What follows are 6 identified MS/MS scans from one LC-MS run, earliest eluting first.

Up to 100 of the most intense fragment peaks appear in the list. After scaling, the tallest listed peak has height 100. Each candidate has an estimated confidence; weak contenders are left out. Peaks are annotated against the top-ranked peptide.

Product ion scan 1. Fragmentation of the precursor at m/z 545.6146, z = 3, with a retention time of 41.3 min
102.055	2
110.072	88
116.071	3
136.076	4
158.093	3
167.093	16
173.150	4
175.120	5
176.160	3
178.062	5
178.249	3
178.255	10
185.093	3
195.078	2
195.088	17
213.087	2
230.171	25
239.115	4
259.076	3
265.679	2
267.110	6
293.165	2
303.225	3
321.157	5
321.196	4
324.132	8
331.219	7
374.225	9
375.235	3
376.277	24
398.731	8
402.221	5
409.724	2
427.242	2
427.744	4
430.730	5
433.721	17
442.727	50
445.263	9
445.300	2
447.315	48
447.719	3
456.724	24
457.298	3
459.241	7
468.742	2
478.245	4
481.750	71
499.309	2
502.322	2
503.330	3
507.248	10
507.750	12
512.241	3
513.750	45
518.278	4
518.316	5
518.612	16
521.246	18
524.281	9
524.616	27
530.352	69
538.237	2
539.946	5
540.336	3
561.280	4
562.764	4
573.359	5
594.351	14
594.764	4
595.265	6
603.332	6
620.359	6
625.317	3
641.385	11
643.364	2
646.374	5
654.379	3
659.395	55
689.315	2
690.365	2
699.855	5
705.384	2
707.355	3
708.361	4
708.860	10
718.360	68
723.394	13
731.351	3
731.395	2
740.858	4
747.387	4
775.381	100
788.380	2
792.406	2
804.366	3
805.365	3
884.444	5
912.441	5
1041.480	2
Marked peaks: y1 = 376.277 | y2 = 447.315 | y3 = 594.351 | y4 = 723.394 | y5^2 = 430.730 | y6^2 = 459.241 | b1 = 331.219 | b2 = 445.263 | b4 = 603.332 | b5 = 718.360 | b6 = 775.381 | b7 = 912.441 | b7^2 = 456.724 | b8 = 1041.480 | b8^2 = 521.246 | b9^2 = 594.764 | y3-CH4SO = 530.352 | y4-CH4SO = 659.395 | y4-H2O = 705.384 | y5-CH4SO^2 = 398.731 | y6-CH4SO^2 = 427.242 | y7-H2O^2 = 507.750 | b7-H2O^2 = 447.719 | b8-H2O^2 = 512.241 | a1 = 303.225 | a3 = 518.316 | a5 = 690.365 | a6 = 747.387 | a7 = 884.444 | parent-CH4SO^3 = 524.281 | int GH-CO = 167.093 | int GH = 195.088 | int HE-CO = 239.115 | int HE = 267.110 | int GHE = 324.132 | imm E = 102.055 | imm H = 110.072 | tag ion = 230.171
Top hit: [+229.1629]-TNTGDGHEM[+15.9949]AK[+229.1629] (99%)
Modified residues: a TMT 6/10/11-plex tag on the N-terminus, oxidation on M9 and a TMT 6/10/11-plex tag on K11; Monoisotopic mass: 1633.8136 Da; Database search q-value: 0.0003; Observed mass: 1633.822 Da; Order taken from the database: T3-G4

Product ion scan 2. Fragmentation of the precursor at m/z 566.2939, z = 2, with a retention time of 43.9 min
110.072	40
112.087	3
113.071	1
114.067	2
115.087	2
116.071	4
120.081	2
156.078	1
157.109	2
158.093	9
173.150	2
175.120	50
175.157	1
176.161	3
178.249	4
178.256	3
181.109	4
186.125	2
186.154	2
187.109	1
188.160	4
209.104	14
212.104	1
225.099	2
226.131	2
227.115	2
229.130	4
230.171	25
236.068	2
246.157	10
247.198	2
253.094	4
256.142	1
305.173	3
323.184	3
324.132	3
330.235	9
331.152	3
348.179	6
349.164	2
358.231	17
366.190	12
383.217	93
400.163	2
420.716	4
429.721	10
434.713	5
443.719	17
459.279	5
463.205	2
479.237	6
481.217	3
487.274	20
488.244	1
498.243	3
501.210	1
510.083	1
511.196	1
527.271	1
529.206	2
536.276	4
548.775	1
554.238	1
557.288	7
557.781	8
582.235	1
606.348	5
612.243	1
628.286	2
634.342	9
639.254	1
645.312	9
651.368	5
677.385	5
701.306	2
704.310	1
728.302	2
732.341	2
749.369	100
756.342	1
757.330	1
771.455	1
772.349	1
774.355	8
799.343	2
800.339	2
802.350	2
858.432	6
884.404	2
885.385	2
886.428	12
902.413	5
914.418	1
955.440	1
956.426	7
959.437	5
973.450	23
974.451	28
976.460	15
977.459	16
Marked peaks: y1 = 175.120 | y2 = 246.157 | y3 = 383.217 | y4 = 498.243 | y5 = 645.312 | y6 = 774.355 | b1 = 358.231 | b2 = 487.274 | b3 = 634.342 | b4 = 749.369 | b5 = 886.428 | b5^2 = 443.719 | b6^2 = 479.237 | y1-H2O = 157.109 | y1-NH3 = 158.093 | y2-NH3 = 229.130 | y3-NH3 = 366.190 | y4-NH3 = 481.217 | y5-NH3 = 628.286 | y6-H2O = 756.342 | y6-NH3 = 757.330 | b4-NH3 = 732.341 | b5-H2O^2 = 434.713 | a1 = 330.235 | a2 = 459.279 | a3 = 606.348 | a5 = 858.432 | parent-H2O^2 = 557.288 | parent-NH3^2 = 557.781 | int HA-CO = 181.109 | int HA = 209.104 | int DH-CO = 225.099 | int DH = 253.094 | int DHA = 324.132 | int FDH = 400.163 | int EFDH = 529.206 | imm H = 110.072 | imm R-NH3 = 112.087 | imm F = 120.081 | tag ion = 230.171
Top hit: [+229.1629]-QEFDHAR (99%)
Modified residues: a TMT 6/10/11-plex tag on the N-terminus; Monoisotopic mass: 1130.5672 Da; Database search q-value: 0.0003; Observed mass: 1130.573 Da; Order taken from the database: none

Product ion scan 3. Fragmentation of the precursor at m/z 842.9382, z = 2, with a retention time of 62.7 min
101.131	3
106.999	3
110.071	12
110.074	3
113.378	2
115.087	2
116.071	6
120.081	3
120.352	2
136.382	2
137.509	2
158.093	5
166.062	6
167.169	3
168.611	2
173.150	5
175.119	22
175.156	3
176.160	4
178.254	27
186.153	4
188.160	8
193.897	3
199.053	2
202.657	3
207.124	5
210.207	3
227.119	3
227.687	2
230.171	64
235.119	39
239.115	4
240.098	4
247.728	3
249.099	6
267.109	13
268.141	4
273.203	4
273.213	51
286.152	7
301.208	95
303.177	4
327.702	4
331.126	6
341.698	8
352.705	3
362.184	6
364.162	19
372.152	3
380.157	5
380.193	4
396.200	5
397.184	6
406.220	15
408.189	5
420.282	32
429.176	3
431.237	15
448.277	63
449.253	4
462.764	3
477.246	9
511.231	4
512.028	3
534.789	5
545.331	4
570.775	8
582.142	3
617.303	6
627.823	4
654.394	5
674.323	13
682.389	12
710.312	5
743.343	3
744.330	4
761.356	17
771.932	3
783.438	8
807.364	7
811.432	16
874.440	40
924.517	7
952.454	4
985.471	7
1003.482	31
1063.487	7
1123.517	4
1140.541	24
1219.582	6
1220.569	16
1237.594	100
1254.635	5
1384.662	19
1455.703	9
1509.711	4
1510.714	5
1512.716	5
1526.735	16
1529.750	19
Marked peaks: y1 = 175.119 | y2 = 303.177 | y3 = 431.237 | y5 = 617.303 | y6 = 674.323 | y7 = 761.356 | y8 = 874.440 | y9 = 1003.482 | y10 = 1140.541 | y10^2 = 570.775 | y11 = 1237.594 | y12 = 1384.662 | b1 = 301.208 | b2 = 448.277 | b3 = 545.331 | b4 = 682.389 | b5 = 811.432 | b6 = 924.517 | b6^2 = 462.764 | b8^2 = 534.789 | b10 = 1254.635 | b10^2 = 627.823 | y1-NH3 = 158.093 | y2-NH3 = 286.152 | y7-H2O = 743.343 | y7-NH3 = 744.330 | y9-H2O = 985.471 | y10-NH3 = 1123.517 | y11-H2O = 1219.582 | y11-NH3 = 1220.569 | a1 = 273.213 | a2 = 420.282 | a4 = 654.394 | a5 = 783.438 | int PH-CO = 207.124 | int PH = 235.119 | int HE-CO = 239.115 | int HE-H2O = 249.099 | int HE = 267.109 | int SGGE = 331.126 | int HEL-H2O = 362.184 | int PHE = 364.162 | int GGEQ = 372.152 | int HEL = 380.193 | int PHEL = 477.246 | int FPHE = 511.231 | imm H = 110.071 | imm F = 120.081 | tag ion = 230.171
Top hit: [+229.1629]-AFPHELSGGEQQR (99%)
Modified residues: a TMT 6/10/11-plex tag on the N-terminus; Monoisotopic mass: 1683.8532 Da; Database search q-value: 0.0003; Observed mass: 1683.862 Da; Order taken from the database: G9-E10

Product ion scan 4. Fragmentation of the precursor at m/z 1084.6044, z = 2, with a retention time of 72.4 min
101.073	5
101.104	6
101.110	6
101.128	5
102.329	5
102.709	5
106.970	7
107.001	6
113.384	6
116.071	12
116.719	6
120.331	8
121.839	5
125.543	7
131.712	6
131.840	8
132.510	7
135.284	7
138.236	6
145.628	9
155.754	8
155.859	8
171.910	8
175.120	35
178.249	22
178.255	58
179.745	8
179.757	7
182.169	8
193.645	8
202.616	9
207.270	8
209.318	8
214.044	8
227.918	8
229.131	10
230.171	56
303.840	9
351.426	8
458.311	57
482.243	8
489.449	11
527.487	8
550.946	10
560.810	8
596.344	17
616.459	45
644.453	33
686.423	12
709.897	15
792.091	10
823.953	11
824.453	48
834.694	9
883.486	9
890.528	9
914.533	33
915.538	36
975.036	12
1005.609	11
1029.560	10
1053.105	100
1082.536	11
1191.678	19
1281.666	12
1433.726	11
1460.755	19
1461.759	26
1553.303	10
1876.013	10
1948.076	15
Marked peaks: y1 = 175.120 | y4 = 458.311 | y6 = 686.423 | y8 = 914.533 | y9 = 1029.560 | b2 = 644.453 | y2-NH3 = 229.131 | y13-CH4SO = 1460.755 | a2 = 616.459 | tag ion = 230.171 | y8 M+1 = 915.538 | y13-CH4SO M+1 = 1461.759
Top hit: [+229.1629]-GK[+229.1629]PM[+15.9949]HNDVELDVLAR (90%)
Modified residues: a TMT 6/10/11-plex tag on the N-terminus, a TMT 6/10/11-plex tag on K2 and oxidation on M4; Monoisotopic mass: 2167.1825 Da; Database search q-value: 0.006; Observed mass: 2167.194 Da; Order taken from the database: G1-K2, P3-N6, V8-E9, L10-D11, V12-A14

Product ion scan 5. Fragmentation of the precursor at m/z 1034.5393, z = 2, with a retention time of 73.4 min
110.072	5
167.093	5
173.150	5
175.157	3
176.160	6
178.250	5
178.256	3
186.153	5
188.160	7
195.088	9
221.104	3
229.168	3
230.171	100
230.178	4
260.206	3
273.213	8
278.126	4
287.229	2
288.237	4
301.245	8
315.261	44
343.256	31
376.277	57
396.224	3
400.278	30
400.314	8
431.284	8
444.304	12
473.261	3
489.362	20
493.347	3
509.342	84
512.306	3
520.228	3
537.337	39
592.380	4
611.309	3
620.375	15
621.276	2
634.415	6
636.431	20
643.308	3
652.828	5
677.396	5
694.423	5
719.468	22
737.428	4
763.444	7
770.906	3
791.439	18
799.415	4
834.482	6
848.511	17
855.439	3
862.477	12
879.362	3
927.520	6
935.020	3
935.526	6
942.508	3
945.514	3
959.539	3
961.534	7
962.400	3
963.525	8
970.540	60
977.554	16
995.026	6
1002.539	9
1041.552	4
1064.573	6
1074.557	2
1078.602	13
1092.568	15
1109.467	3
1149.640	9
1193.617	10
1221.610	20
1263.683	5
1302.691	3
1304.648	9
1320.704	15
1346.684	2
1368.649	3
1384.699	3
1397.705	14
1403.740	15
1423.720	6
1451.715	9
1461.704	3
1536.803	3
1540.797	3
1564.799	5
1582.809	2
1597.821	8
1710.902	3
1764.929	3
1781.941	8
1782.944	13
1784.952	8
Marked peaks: y1 = 376.277 | y2 = 489.362 | y3 = 636.431 | y6 = 1041.552 | y10 = 1384.699 | b1 = 343.256 | b2 = 400.278 | b3 = 537.337 | b6 = 855.439 | b10^2 = 643.308 | y4-CH4SO = 719.468 | y5-CH4SO = 848.511 | y6-CH4SO = 977.554 | y7-CH4SO = 1078.602 | y8-CH4SO = 1149.640 | y9-CH4SO = 1263.683 | y10-CH4SO = 1320.704 | b4-CH4SO = 620.375 | b5-CH4SO = 677.396 | b6-CH4SO = 791.439 | b7-CH4SO = 862.477 | b8-CH4SO = 963.525 | b9-CH4SO = 1092.568 | b10-CH4SO = 1221.610 | b11-CH4SO = 1368.649 | a1 = 315.261 | a3 = 509.342 | parent-CH4SO^2 = 1002.539 | imm H = 110.072 | tag ion = 230.171
Top hit: [+229.1629]-IGHM[+15.9949]GNATEEM[+15.9949]FIK[+229.1629] (99%)
Modified residues: a TMT 6/10/11-plex tag on the N-terminus, oxidation on M4, oxidation on M11 and a TMT 6/10/11-plex tag on K14; Monoisotopic mass: 2067.0535 Da; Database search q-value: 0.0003; Observed mass: 2067.064 Da; Order taken from the database: G5-N6, A7-T8

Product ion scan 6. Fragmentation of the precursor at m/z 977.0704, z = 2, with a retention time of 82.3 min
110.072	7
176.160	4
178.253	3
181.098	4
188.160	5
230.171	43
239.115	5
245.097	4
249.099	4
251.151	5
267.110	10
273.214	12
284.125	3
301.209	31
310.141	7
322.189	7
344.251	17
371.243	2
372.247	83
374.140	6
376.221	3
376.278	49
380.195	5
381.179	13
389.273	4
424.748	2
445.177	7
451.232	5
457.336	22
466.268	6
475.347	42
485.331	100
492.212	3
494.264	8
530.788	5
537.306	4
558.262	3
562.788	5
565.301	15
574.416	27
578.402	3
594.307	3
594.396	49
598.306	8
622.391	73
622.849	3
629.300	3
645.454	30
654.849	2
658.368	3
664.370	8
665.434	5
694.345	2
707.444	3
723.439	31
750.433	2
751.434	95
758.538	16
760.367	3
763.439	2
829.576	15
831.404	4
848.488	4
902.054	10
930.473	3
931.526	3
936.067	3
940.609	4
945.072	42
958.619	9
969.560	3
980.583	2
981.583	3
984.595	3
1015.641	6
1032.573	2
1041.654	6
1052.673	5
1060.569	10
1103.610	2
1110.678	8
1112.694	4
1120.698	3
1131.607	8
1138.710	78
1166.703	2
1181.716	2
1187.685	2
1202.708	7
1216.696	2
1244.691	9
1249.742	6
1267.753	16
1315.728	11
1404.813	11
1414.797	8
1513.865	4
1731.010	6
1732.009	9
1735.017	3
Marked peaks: y1 = 376.278 | y2 = 475.347 | y3 = 574.416 | y4 = 645.454 | y5 = 758.538 | y6 = 829.576 | y7 = 958.619 | y9 = 1202.708 | b1 = 301.209 | b2 = 372.247 | b3 = 485.331 | b4 = 622.391 | b5 = 751.434 | b6 = 848.488 | b8^2 = 562.788 | b9^2 = 598.306 | b10^2 = 654.849 | y7-H2O = 940.609 | y8-CH4SO = 1041.654 | y9-CH4SO = 1138.710 | y10-CH4SO = 1267.753 | y11-CH4SO = 1404.813 | b7-CH4SO = 931.526 | b8-CH4SO = 1060.569 | b9-CH4SO = 1131.607 | b10-CH4SO = 1244.691 | b11-CH4SO = 1315.728 | b12-CH4SO = 1414.797 | b13-CH4SO = 1513.865 | a1 = 273.214 | a2 = 344.251 | a3 = 457.336 | a4 = 594.396 | a5 = 723.439 | parent-CH4SO^2 = 945.072 | int HE-CO = 239.115 | int PM[+15.9949] = 245.097 | int HE-H2O = 249.099 | int LH = 251.151 | int HE = 267.110 | int ALH = 322.189 | int EPM[+15.9949] = 374.140 | int LHE = 380.195 | int PM[+15.9949]EA = 445.177 | int ALHE = 451.232 | int PM[+15.9949]EAL = 558.262 | int PM[+15.9949]EALA = 629.300 | imm H = 110.072 | tag ion = 230.171
Top hit: [+229.1629]-AALHEPM[+15.9949]EALAVVK[+229.1629] (99%)
Modified residues: a TMT 6/10/11-plex tag on the N-terminus, oxidation on M7 and a TMT 6/10/11-plex tag on K14; Monoisotopic mass: 1952.1171 Da; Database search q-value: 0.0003; Observed mass: 1952.126 Da; Order taken from the database: none

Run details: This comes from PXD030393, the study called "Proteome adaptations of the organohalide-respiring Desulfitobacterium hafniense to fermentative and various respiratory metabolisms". Taxon: Desulfitobacterium hafniense DCB-2. Sample conditions: strain: DCB-2; material: cells; extract: OFF-Gel peptide fraction; fraction: 05. Digest: trypsin. Acquisition details: instrument Orbitrap Fusion Lumos, fragmentation HCD.